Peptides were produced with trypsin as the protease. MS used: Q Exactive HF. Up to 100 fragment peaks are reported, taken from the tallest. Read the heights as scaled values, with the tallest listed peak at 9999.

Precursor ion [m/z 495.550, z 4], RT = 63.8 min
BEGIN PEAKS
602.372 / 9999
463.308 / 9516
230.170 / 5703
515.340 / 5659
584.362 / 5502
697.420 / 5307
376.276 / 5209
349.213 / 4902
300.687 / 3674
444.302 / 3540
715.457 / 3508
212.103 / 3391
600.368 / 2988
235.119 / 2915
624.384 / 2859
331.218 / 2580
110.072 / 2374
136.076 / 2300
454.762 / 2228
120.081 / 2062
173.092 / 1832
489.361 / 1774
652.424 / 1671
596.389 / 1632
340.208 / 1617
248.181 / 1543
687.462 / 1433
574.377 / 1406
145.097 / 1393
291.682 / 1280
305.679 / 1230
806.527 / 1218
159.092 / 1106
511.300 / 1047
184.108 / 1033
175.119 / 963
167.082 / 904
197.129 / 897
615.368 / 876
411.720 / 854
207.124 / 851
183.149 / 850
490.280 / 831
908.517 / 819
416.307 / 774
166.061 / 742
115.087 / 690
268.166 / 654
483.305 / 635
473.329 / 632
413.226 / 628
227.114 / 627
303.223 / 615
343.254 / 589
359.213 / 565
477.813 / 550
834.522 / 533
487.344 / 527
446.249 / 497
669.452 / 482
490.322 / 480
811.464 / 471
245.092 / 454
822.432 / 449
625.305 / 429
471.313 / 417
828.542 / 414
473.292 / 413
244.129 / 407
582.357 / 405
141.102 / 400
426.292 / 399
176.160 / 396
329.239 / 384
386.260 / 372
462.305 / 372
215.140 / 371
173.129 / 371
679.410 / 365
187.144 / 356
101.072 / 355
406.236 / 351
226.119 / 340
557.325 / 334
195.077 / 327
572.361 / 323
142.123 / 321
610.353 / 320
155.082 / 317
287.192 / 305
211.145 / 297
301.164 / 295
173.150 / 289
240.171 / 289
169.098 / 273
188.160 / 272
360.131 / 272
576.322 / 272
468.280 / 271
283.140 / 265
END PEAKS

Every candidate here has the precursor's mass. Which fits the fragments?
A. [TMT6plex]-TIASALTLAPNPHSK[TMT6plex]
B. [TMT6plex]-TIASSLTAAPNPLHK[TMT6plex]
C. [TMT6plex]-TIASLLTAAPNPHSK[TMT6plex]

C.

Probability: 0.99
Peak assignments: 110.072 is imm H | 141.102 is internal AP-CO | 145.097 is internal TA-CO | 155.082 is internal TA-H2O | 169.098 is internal AP | 173.092 is internal TA | 184.108 is internal PN-CO | 187.144 is internal LT-CO | 197.129 is internal LT-H2O | 207.124 is internal PH-CO | 212.103 is internal PN | 215.140 is internal LT | 226.119 is internal TAA-H2O | 230.170 is tag ion | 235.119 is internal PH | 244.129 is internal TAA | 283.140 is internal APN | 291.682 is y3-H2O²⁺ | 300.687 is y3²⁺ | 303.223 is a1 | 331.218 is b1 | 340.208 is y4-H2O²⁺ | 349.213 is y4²⁺ | 376.276 is y1 | 406.236 is y5²⁺ | 416.307 is a2 | 426.292 is b2-H2O | 444.302 is b2 | 446.249 is y6-NH3²⁺ | 454.762 is y6²⁺ | 463.308 is y2 | 487.344 is a3 | 490.280 is y7²⁺ | 515.340 is b3 | 574.377 is a4 | 576.322 is y9²⁺ | 582.357 is y3-H2O | 584.362 is b4-H2O | 600.368 is y3 | 602.372 is b4 | 679.410 is y4-H2O | 687.462 is a5 | 697.420 is y4 | 715.457 is b5 | 811.464 is y5 | 828.542 is b6 | 908.517 is y6